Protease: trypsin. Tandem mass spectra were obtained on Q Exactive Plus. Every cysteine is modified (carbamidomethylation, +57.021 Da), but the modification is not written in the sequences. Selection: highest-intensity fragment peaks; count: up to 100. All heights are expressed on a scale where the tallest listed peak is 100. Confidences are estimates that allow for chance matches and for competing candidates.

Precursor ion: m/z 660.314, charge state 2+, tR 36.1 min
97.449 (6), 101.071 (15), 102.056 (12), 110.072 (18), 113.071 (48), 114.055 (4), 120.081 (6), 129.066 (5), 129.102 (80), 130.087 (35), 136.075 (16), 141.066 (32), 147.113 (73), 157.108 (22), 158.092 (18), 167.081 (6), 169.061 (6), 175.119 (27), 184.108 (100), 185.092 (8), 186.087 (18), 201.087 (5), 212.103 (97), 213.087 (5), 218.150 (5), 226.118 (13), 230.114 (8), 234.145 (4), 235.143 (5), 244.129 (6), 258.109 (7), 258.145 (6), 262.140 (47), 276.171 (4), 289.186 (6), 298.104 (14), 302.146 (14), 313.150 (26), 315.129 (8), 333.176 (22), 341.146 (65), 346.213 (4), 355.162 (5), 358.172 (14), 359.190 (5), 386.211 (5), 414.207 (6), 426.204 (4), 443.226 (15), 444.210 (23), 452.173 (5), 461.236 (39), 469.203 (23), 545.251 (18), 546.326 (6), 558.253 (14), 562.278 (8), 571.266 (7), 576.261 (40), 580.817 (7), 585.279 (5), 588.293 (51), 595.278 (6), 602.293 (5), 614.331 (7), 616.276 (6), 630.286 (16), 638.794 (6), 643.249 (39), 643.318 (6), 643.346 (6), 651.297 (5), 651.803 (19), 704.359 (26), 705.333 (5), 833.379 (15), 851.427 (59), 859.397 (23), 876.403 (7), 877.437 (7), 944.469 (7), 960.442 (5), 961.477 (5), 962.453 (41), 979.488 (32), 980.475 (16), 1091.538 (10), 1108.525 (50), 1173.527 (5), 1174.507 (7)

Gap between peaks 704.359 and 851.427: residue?
The difference is 147.068, which corresponds to phenylalanine (F), residue mass 147.068.

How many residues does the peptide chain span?
11 residues long.

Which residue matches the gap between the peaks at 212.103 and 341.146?
Taking the difference yields 129.043, in agreement with glutamate (E), residue mass 129.043.

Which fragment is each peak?
101.071 (immonium Q) | 102.056 (immonium E) | 113.071 (a1+) | 120.081 (immonium F) | 129.102 (y1-H2O+) | 130.087 (y1-NH3+) | 141.066 (b1+) | 147.113 (y1+) | 184.108 (a2+) | 201.087 (int(AE)) | 212.103 (b2+) | 230.114 (int(EQ-CO)) | 244.129 (y2-H2O+) | 258.109 (int(EQ)) | 262.140 (y2+) | 276.171 (int(FK)) | 313.150 (a3+) | 315.129 (int(DQA)) | 333.176 (y3+) | 341.146 (b3+) | 443.226 (y4-H2O+) | 444.210 (y4-NH3+) | 452.173 (b4-NH3+) | 461.236 (y4+) | 469.203 (b4+) | 558.253 (y5-H2O+) | 576.261 (y5+) | 616.276 (b5+) | 651.803 (p-NH3++) | 704.359 (y6+) | 851.427 (y7+) | 859.397 (b7+) | 961.477 (y8-H2O+) | 962.453 (y8-NH3+) | 979.488 (y8+) | 1108.525 (y9+) | 1173.527 (b10+)

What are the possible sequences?
#1 (+26.02)-NAEQFKDQADK	0.90

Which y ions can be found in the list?
y1, y2, y3, y4, y5, y6, y7, y8 and y9.